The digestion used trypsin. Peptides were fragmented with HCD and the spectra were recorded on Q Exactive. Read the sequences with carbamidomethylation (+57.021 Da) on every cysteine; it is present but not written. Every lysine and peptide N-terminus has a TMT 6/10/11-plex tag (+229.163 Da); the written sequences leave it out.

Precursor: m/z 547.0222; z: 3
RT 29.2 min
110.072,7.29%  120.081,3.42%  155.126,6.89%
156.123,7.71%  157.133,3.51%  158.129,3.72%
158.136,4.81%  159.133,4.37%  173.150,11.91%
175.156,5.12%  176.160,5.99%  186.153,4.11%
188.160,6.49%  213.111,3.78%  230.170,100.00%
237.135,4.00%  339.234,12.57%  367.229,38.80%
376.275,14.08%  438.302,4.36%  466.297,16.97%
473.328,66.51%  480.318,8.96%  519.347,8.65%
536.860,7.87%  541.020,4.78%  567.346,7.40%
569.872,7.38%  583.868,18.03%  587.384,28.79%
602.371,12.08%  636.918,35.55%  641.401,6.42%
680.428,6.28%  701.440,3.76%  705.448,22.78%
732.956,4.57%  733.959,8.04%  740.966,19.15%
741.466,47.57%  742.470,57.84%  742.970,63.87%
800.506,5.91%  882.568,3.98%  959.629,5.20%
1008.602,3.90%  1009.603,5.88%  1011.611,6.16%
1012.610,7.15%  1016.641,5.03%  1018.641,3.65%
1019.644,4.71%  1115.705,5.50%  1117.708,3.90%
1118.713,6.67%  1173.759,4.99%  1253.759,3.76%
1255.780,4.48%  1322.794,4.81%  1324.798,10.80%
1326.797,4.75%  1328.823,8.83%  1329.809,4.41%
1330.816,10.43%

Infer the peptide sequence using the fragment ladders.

For the precursor at m/z 547.0222 in charge state 3+, the neutral mass is 1638.045 Da.

Take water plus a proton (19.018) as the start and read the y series from the C-terminus:
y1 376.275: +357.257 = K(+229.16)
y2 473.328: +97.053 = P
y3 602.371: +129.043 = E
y4 959.629: +357.258 = K(+229.16)
y6 1173.759: +214.130 = possibly L/I + T (order not shown)
What remains between the final y ion and the whole peptide (MH+)? 465.29 = possibly H + V, after taking off the terminal +229.16 (order not shown)

b ions read from the N-terminal end; the starting point is a proton (1.007):
b1 367.229: +366.222 = H with the terminal +229.16
b2 466.297: +99.068 = V
b3 567.346: +101.049 = T
b4 680.428: +113.082 = L/I

The matched peptide is HVTLKEPK, calculated mass 1638.044 Da. These steps cannot tell L from I.

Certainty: near certain, 99%
Marked peaks:
376.275	y1
473.328	y2
602.371	y3
959.629	y4
480.318	y4^2
536.860	y5^2
1173.759	y6
587.384	y6^2
636.918	y7^2
367.229	b1
466.297	b2
567.346	b3
680.428	b4
519.347	b5^2
583.868	b6^2
339.234	a1
438.302	a2
541.020	precursor-18^3
701.440	int(TLKE)
110.072	imm. H
230.170	tag ion